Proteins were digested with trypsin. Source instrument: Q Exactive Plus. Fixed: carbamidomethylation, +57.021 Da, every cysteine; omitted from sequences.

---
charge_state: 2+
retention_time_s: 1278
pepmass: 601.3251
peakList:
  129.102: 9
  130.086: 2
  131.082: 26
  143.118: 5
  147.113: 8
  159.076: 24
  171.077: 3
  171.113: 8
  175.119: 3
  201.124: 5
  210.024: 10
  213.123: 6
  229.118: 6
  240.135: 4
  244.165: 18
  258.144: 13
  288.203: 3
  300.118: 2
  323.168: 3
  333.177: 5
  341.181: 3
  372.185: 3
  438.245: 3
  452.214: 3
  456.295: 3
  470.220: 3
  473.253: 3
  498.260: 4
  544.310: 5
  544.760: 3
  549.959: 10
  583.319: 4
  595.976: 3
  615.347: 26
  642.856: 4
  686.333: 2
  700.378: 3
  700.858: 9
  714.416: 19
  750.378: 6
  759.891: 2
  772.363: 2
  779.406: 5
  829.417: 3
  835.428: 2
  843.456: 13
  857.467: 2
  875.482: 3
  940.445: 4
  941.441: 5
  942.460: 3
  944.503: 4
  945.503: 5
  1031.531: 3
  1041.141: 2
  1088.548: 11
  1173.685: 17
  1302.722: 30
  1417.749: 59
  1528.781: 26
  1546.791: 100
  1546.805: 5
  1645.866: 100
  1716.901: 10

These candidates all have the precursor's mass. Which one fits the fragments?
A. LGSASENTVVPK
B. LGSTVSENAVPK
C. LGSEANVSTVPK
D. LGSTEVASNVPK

Candidate D: LGSTEVASNVPK. Matched b and y fragment ions: 7 for A, 8 for B, 7 for C and 11 for D.

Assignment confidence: 99%
Labelled peaks:
- 615.347: y6
- 714.416: y7
- 244.165: y2
- 843.456: y8
- 258.144: b3
- 1088.548: y11
- 129.102: y1-H2O
- 171.113: b2
- 147.113: y1
- 544.310: y5
- 143.118: a2
- 240.135: b3-H2O
- 944.503: y9
- 470.220: b5-H2O
- 1031.531: y10
- 341.181: b4-H2O
- 372.185: int(VASN)
- 130.086: y1-NH3